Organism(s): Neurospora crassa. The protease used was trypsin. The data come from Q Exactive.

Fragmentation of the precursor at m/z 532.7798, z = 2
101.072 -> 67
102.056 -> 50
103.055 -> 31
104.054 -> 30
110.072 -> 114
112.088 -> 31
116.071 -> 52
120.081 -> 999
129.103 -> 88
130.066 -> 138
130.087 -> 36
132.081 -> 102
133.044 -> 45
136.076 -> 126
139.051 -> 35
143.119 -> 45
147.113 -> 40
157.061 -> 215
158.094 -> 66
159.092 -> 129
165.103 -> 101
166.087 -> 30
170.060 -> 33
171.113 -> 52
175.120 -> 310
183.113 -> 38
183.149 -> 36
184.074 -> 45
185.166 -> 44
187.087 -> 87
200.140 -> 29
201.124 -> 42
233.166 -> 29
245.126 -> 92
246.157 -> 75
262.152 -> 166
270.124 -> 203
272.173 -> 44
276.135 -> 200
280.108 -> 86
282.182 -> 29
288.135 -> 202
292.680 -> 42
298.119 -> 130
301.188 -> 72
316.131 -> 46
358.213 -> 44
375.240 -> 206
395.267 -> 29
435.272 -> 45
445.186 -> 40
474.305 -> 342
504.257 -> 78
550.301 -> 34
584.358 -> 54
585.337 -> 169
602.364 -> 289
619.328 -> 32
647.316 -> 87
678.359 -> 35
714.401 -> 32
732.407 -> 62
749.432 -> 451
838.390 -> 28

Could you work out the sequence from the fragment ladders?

From precursor m/z 532.7798 and charge 2+, the neutral mass comes to 1063.545 Da.

In the y series, reading runs from the C-terminus and begins at water plus a proton (19.018):
y1 175.120: +156.102 = R
y2 262.152: +87.032 = S
y3 375.240: +113.088 = L/I
y4 474.305: +99.065 = V
y5 602.364: +128.059 = Q
y6 749.432: +147.068 = F
MH+ minus the last y ion: 315.12 = a gap (could be E + W, in either order)

These singly charged ions give only part of the sequence: [315.12 Da]FQVLSR. I and L are not distinguished.

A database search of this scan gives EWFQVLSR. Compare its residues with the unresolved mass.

Gap 315.12 -> EW (315.122)
The peptide's calculated mass is 1063.545 Da.

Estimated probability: 99%
Annotation: 120.081 immonium F, 749.432 y6+, 474.305 y4+, 175.120 y1+, 602.364 y5+, 375.240 y3+, 288.135 a2+, 276.135 int(FQ), 585.337 y5-NH3+, 262.152 y2+, 298.119 b2-H2O+, 159.092 immonium W, 245.126 y2-NH3+, 101.072 immonium Q, 158.094 y1-NH3+, 732.407 y6-NH3+, 584.358 y5-H2O+, 102.056 a1+, 316.131 b2+, 358.213 y3-NH3+, 292.680 y5-H2O++, 201.124 int(LS), 445.186 b3-H2O+, 183.113 int(LS-H2O), 112.088 immonium R-NH3